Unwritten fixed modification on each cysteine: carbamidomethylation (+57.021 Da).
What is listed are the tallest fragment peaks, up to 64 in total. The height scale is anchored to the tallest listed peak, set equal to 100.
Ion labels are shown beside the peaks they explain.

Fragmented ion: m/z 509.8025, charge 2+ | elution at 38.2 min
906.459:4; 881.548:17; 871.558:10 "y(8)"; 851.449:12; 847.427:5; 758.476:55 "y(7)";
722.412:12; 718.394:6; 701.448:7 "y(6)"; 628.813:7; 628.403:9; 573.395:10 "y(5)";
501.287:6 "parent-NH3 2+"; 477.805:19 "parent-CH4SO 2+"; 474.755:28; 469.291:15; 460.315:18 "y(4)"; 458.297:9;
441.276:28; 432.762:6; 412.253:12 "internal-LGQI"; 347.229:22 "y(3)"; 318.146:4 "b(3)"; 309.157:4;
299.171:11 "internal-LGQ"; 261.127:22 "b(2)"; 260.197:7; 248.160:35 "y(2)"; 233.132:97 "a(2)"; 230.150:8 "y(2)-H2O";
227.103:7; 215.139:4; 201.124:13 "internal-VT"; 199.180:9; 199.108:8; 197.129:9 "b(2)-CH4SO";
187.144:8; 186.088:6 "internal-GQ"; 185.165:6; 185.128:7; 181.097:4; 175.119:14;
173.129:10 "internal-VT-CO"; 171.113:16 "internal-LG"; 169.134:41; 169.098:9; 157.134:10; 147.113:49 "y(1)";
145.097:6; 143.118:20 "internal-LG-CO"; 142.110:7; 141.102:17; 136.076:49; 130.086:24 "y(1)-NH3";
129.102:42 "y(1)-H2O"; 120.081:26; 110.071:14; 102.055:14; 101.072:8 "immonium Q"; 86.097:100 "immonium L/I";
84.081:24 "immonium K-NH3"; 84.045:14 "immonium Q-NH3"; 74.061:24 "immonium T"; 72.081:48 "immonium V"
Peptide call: M(+15.99)LGQILVTK (prob. 99%)
Mods: oxidation on M1 | Elemental formula: C45H83N11O13S | Calculated monoisotopic mass: 1017.5893 Da | Error: +1.2 ppm | Matched intensity: 63% | Cleavages seen: 8 of 8 | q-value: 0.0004 | Measured neutral mass: 1017.590 Da | Order not shown by the fragments: none

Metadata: Peptides were produced with trypsin as the protease. Measured on Q Exactive HF.